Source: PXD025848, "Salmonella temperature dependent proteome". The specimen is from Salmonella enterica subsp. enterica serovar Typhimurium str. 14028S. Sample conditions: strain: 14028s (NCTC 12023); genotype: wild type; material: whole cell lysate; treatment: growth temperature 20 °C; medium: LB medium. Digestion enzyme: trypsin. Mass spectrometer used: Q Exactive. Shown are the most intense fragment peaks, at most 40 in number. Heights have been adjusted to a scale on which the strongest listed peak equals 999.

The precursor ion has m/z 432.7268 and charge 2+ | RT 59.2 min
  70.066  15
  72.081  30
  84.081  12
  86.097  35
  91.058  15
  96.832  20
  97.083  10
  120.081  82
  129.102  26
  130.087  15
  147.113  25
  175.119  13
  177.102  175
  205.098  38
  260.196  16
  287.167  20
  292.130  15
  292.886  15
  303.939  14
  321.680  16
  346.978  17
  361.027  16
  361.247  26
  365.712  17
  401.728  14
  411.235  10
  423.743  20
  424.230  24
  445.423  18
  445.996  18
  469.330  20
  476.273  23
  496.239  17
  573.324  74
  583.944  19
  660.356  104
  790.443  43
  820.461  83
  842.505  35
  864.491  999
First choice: GFSPDTLK
ID confidence: 0.50
Other contenders: GFSPDTIK (prob. 0.50)
The sequence fits with Ile and with Leu.
Neutral mass: 863.439 Da
Peak annotations (best match): 147.113 y1, 260.196 y2, 361.247 y3, 476.273 y4, 573.324 y5, 287.167 y5 2+, 660.356 y6, 205.098 b2, 292.130 b3, 129.102 y1-H2O, 130.087 y1-NH3, 321.680 y6-H2O 2+, 177.102 a2, 70.066 imm P, 84.081 imm K-NH3, 86.097 imm L/I, 120.081 imm F